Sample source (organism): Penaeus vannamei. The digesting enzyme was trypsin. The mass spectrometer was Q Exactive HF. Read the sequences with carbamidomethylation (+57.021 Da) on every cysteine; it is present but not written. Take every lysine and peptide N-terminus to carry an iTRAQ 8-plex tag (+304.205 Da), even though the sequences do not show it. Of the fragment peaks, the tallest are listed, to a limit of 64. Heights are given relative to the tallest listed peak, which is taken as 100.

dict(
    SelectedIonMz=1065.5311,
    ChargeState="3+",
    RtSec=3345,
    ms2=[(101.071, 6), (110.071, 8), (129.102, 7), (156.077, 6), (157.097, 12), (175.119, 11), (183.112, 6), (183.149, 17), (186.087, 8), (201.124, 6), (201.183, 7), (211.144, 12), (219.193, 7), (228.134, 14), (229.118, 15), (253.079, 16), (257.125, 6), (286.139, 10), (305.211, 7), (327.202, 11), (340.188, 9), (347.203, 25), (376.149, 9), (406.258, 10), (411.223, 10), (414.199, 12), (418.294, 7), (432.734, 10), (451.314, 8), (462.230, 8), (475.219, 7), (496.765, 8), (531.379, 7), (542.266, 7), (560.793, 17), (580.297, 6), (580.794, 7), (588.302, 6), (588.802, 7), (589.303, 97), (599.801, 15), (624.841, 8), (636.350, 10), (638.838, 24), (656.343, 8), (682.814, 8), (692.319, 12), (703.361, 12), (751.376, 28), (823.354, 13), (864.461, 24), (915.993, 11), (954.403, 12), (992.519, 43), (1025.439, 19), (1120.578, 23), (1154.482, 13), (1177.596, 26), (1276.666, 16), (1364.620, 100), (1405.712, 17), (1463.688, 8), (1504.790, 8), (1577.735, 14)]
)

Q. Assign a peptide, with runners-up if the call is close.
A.
  TTEDLQQGVEVINVPLEAMMTEDTAR (confidence 0.99)

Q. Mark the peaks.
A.
- 101.071: Q immonium
- 129.102: GV-CO internal
- 157.097: GV internal
- 175.119: y1+
- 183.149: PL-CO internal
- 186.087: QG internal
- 201.124: DL-CO internal
- 211.144: PL internal
- 228.134: IN internal
- 229.118: DL internal
- 257.125: QQ internal
- 286.139: GVE internal
- 305.211: tag ion
- 327.202: VIN internal
- 340.188: PLE internal
- 347.203: y3+
- 406.258: b1+
- 411.223: PLEA internal
- 414.199: QGVE internal
- 462.230: y4+
- 542.266: PLEAM internal
- 636.350: b3+
- 682.814: y12++
- 692.319: y6+
- 751.376: b4+
- 823.354: y7+
- 864.461: b5+
- 954.403: y8+
- 992.519: b6+
- 1025.439: y9+
- 1120.578: b7+
- 1154.482: y10+
- 1177.596: b8+
- 1276.666: b9+
- 1364.620: y12+
- 1405.712: b10+
- 1463.688: y13+
- 1504.790: b11+
- 1577.735: y14+

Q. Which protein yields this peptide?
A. protein-histidine N-methyltransferase (C7M84_002557, A0A3R7MC43), residues 116 to 141.

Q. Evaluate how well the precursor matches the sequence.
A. With a calculated m/z of 1065.5336, the error comes to -2.3 ppm.

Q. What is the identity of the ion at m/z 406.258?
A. Peak m/z 406.258 -> b1+: the first residue (T), charge 1+.